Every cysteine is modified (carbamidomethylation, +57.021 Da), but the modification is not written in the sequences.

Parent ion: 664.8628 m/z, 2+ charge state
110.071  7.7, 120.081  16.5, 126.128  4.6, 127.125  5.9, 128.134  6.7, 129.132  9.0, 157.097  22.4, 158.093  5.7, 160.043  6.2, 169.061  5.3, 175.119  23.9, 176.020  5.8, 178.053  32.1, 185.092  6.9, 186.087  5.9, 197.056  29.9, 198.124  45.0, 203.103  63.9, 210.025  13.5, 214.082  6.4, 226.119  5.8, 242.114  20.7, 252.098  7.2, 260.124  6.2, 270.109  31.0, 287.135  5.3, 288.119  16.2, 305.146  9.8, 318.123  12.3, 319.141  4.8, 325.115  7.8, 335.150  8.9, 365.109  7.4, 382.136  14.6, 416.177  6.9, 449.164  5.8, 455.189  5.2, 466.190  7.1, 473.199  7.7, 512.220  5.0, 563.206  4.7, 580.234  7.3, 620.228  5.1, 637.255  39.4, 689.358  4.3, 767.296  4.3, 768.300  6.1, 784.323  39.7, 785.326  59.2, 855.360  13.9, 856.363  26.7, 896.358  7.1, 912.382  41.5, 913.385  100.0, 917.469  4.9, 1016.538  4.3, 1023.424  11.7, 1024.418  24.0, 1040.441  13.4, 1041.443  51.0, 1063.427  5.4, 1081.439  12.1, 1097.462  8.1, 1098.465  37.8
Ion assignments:
175.119	y1+
158.093	y1-NH3+
917.469	y8+
689.358	y6+
1016.538	y9+
Possible identities: {"LAQVEVAVESQR": 0.80}
Precursor neutral mass: 1327.711 Da

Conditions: The study covers Acyrthosiphon pisum and Mus musculus. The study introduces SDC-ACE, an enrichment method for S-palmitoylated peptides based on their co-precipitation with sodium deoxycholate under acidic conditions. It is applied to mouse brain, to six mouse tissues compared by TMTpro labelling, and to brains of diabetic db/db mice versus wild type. Conditions of this sample: material: tissue membrane protein fraction (pooled TMT mix of six tissues); tmt channels: kidney, heart, brain, liver, brown adipose tissue, white adipose tissue (2 replicates each), tissue mixture; extract: SDC-ACE enriched de-palmitoylated peptides; method: TMTpro labelling, high pH RP fractionation, Orbitrap Exploris 480, HCD; fraction: high pH fraction 03. The protease here was trypsin. Fragmentation technique: HCD.